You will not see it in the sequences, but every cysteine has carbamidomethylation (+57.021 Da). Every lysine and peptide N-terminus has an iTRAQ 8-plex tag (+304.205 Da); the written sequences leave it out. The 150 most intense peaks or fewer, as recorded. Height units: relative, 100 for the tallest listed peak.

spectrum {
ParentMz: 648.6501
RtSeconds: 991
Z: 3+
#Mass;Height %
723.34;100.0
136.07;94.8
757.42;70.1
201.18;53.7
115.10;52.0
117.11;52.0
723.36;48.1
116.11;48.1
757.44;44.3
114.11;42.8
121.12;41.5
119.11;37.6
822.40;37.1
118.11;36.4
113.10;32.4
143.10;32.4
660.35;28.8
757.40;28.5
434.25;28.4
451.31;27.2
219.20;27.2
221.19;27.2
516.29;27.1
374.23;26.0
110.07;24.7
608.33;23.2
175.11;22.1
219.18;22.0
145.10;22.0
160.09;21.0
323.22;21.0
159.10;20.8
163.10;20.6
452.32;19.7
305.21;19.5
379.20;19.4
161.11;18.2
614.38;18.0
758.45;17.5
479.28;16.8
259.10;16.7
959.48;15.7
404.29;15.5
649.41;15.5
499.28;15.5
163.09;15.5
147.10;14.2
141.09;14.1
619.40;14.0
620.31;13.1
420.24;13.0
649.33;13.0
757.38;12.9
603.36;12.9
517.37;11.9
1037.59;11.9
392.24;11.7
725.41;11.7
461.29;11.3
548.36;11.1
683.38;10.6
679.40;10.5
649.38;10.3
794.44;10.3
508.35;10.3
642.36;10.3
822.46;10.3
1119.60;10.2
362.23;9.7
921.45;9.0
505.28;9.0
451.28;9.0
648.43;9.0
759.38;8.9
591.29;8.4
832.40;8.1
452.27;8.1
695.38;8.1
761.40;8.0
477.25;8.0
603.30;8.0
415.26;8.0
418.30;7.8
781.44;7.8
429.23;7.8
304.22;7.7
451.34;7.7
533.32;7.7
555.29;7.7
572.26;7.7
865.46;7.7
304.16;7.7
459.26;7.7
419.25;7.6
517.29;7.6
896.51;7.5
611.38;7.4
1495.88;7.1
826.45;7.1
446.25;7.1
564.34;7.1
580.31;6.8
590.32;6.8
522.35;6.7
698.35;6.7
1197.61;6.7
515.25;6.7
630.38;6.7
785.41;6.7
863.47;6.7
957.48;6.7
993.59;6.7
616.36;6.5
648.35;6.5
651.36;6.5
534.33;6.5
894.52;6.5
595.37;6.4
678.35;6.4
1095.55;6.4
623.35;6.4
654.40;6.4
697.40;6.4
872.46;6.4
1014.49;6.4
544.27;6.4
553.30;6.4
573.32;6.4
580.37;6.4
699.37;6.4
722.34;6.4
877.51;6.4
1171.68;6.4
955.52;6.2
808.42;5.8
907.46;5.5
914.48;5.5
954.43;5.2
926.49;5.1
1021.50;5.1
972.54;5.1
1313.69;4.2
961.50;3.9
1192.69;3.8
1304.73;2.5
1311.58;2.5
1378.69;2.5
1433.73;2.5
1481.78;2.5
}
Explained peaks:
y4: 516.29
y6: 660.35
y7: 757.40
y7²⁺: 379.20
y9: 959.48
b1: 392.24
b2: 479.28
b4: 723.34
b5: 822.40
y4-NH3: 499.28
b3-H2O: 590.32
a2: 451.28
a3: 580.31
imm(Y): 136.07
cleaved tag: 305.21
reporter: 113.10
reporter: 114.11
reporter: 115.10
reporter: 116.11
reporter: 117.11
reporter: 118.11
reporter: 119.11
reporter: 121.12
Suggested sequence: SSEDVYSDPGSPMLR
Confidence: confident, 99%
Mods: only the fixed ones
Elemental formula: C75[13C]7H130N21[15N]O30S
Theoretical neutral mass: 1942.9249 Da
Precursor error: +1.8 ppm
Explained intensity: 34%
Bond coverage: 8 of 14
Organism: Arachis hypogaea
Measured neutral mass: 1942.928 Da

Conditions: Sample source (organism): Arachis hypogaea. Recorded for this sample: run type: fraction series; material: shell; extract: high-pH reversed-phase peptide fraction; itraq channels: mixed treatment conditions. Protease used: trypsin. The instrument in this experiment was TripleTOF 5600.